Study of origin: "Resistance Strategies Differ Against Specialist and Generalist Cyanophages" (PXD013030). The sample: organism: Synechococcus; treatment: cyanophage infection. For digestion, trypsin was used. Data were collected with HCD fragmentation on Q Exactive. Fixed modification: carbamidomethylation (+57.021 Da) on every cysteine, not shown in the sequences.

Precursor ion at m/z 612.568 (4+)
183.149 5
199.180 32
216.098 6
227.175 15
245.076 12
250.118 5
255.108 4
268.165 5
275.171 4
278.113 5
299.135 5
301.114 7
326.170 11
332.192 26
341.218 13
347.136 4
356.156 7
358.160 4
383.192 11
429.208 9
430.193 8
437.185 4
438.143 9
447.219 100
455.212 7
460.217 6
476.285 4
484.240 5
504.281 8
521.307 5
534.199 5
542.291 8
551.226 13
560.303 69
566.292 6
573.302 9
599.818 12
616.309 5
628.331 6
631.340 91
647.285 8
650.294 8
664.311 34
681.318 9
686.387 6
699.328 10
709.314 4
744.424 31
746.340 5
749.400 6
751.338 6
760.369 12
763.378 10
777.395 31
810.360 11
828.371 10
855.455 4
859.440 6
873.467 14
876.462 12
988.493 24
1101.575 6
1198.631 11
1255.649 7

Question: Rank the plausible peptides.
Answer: LINYCLVTGGTGPLDELAIN[Deamidated]GQK - 0.99

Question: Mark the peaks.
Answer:
ion	m/z
a2	199.180
internal TGG	216.098
b2	227.175
internal DE	245.076
internal NY-28	250.118
internal GPL	268.165
y2	275.171
internal NY	278.113
internal N[Deamidated]GQ	301.114
internal PLD	326.170
y3	332.192
b3	341.218
internal LDE	358.160
internal GPLD	383.192
y4-18	429.208
y4-17	430.193
internal YCL	437.185
internal NYC	438.143
y4	447.219
internal PLDE	455.212
a4	476.285
b4	504.281
y10-18^2+	542.291
internal INYC	551.226
y5	560.303
y11^2+	599.818
y12^2+	628.331
y6	631.340
b5-17	647.285
b5	664.311
y7	744.424
a6	749.400
b6-17	760.369
b6	777.395
y8-18	855.455
b7-17	859.440
y8	873.467
b7	876.462
y9	988.493
y10	1101.575
y11	1198.631
y12	1255.649

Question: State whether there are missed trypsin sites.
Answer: No.

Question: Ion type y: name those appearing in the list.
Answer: y2, y3, y4, y5, y6, y7, y8, y9, y10, y11 and y12.

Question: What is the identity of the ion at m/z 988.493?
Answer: mz=988.493; ion=y9; description=the last 9 residues (DELAINGQK), charge 1+